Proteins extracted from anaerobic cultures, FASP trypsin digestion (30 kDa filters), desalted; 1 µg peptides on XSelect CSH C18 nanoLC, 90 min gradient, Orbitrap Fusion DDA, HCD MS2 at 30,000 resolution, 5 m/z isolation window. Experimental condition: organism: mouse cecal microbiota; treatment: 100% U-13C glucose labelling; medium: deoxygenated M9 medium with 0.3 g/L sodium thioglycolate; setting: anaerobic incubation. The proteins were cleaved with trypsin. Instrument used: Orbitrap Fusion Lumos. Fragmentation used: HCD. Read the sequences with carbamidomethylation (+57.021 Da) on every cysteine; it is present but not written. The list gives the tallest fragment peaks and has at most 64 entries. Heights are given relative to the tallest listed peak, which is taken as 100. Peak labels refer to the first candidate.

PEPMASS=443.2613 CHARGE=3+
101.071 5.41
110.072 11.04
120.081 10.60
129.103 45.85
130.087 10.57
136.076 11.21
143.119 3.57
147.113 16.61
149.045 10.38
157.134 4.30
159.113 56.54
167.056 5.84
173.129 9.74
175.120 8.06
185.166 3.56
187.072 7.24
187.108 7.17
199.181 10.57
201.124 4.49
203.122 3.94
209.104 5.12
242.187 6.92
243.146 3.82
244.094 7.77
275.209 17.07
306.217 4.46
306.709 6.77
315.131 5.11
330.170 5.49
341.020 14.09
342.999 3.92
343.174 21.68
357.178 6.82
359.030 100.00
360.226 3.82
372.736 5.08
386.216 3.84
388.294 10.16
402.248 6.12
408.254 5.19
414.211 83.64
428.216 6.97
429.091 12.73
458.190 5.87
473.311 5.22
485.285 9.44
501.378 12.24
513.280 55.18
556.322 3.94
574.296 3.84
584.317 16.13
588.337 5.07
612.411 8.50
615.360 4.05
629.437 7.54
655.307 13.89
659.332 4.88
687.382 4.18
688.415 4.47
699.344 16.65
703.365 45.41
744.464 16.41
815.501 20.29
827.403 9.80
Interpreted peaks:
y1	147.11
y2	275.21
y3	388.29
y4	501.38
y5	629.44
y6	744.46
y6(2+)	372.74
y7	815.50
y7(2+)	408.25
b3	343.17
b4	414.21
b5	513.28
b6	584.32
b7	699.34
b8	827.40
y1-H2O	129.10
y1-NH3	130.09
y5-NH3	612.41
y5-NH3(2+)	306.71
a4	386.22
a5	485.29
a6	556.32
internal ADQ	315.13
internal DQL	357.18
internal ADQL	428.22
imm Q	101.07
Sequence: RADAVADQLIKK
Certainty: 0.99
Modified residues: none
Calculated mass: 1326.7619 Da
Intensity explained: 49%
Observed mass: 1326.762 Da
Order taken from the database: R1-D3